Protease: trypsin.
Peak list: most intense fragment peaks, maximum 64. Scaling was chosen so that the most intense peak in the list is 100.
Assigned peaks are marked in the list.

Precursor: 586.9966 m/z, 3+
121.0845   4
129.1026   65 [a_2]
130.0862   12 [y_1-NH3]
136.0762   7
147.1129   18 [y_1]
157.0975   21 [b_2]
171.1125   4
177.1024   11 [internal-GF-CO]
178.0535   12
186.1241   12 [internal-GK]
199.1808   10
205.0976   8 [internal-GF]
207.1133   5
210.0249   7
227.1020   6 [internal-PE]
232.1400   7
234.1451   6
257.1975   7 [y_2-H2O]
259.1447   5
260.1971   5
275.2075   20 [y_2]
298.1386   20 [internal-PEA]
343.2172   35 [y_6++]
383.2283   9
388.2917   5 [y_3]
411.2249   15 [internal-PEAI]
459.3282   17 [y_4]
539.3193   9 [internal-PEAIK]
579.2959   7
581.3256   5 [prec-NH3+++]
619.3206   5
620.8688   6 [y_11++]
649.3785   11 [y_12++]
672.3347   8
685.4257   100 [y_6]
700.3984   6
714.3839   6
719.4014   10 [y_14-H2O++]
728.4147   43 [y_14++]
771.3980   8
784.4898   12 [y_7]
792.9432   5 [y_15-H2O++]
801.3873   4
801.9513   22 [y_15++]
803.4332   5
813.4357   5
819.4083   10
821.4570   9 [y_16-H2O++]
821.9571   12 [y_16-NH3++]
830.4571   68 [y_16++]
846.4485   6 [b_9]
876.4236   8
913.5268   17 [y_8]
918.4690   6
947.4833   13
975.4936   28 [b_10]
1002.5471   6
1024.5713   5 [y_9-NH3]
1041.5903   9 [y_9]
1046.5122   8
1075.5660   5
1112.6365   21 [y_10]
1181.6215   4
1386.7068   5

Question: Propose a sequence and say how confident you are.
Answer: VGFGTGKAQEVPEAIKK
ID confidence: 99%

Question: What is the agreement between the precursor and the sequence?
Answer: The expected m/z is 586.9965, making the error +0.2 ppm.

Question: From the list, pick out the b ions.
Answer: b2, b9 and b10.

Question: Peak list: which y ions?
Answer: y1, y2, y3, y4, y6, y7, y8, y9, y10, y11, y12, y14, y15 and y16.

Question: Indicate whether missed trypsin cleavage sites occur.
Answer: The sequence shows 2: after K7 and K16.